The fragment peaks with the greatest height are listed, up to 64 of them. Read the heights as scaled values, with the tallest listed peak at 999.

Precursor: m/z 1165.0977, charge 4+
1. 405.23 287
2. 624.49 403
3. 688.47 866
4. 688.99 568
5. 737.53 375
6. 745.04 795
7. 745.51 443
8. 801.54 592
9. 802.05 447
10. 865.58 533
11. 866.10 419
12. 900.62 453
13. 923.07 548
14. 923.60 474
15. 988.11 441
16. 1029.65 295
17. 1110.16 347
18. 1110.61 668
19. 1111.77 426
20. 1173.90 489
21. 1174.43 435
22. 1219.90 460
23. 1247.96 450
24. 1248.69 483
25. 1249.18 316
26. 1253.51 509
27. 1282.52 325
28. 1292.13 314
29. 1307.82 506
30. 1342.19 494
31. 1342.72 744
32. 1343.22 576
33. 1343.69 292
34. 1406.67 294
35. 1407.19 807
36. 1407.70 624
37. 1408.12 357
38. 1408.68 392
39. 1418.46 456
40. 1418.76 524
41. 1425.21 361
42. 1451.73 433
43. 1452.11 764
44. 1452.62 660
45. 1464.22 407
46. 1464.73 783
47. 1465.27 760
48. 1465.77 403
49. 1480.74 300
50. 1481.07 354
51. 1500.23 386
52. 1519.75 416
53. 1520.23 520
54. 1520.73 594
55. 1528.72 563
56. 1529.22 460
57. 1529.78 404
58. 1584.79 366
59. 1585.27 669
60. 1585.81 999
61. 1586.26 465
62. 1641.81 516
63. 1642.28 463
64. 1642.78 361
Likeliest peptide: (+304.21)-K(+304.21)YPLHQLLQDETSYIFVSVTQEAEREEFFDETR via the M+1 peak [60%]; or (+304.21)-K(+304.21)YPLHQLLQ(+0.98)DETSYIFVSVTQEAEREEFFDETR [20%]
Fragment assignments, assuming the first:
ion	m/z
y3	405.23
b5(2+)	624.49
b6(2+)	688.47
b1	737.53
b7(2+)	745.04
b8(2+)	801.54
b9(2+)	865.58
b2	900.62
b10(2+)	923.07
y18(2+)	1110.16
b15(2+)	1219.90
y20(2+) or b5	1247.96
y22(2+)	1342.19
b17(2+)	1343.22
y23(2+)	1406.67
y24(2+)	1464.22
y26(2+)	1584.79

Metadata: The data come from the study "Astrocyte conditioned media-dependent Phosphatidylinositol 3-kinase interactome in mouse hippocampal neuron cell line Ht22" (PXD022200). Sample: Mus musculus. The sample: strain: Ht22; material: cells; extract: PI3K p85 immunoprecipitate; mixed channels: astrocyte conditioned media x3, cell-free media x3, blocking-peptide negative control. The peptides result from digestion with trypsin. Acquired on Orbitrap Fusion with CID. The fragment scans are low resolution (about ±0.5 m/z).